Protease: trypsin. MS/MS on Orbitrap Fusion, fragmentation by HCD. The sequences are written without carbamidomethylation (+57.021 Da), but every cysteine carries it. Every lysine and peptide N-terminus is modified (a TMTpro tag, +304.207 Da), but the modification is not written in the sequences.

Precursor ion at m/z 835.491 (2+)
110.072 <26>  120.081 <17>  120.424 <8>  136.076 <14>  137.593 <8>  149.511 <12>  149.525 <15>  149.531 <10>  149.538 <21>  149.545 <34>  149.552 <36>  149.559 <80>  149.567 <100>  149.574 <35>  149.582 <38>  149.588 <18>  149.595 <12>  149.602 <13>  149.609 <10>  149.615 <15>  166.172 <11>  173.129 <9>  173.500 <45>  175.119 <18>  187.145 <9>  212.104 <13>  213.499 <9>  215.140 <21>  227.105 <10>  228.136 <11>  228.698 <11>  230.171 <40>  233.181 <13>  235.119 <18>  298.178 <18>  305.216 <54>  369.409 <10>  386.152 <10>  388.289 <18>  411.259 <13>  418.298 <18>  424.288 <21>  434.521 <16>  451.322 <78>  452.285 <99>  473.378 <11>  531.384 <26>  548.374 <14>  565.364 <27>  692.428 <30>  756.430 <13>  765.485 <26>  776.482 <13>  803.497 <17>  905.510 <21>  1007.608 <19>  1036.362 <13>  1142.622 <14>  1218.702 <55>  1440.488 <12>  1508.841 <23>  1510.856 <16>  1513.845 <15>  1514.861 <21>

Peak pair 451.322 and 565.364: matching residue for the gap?
A difference of 114.042 is observed; it matches asparagine (N), residue mass 114.043.

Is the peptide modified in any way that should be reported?
Nope.

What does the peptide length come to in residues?
Length: 9 residues.

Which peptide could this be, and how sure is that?
FPNLESINK, probability 98%

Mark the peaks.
[(452.285, "b1"), (451.322, "y1"), (1218.702, "y8"), (305.216, "tag ion"), (565.364, "y2"), (765.485, "y4"), (424.288, "a1"), (905.510, "b5"), (1007.608, "y6"), (120.081, "imm(F)")]

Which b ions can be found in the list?
b1 and b5.

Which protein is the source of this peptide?
Erbin (Erbin, Q80TH2), residues 810 to 818.

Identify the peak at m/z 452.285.
The signal at m/z 452.285 is annotated b1: the first residue (F), charge 1+.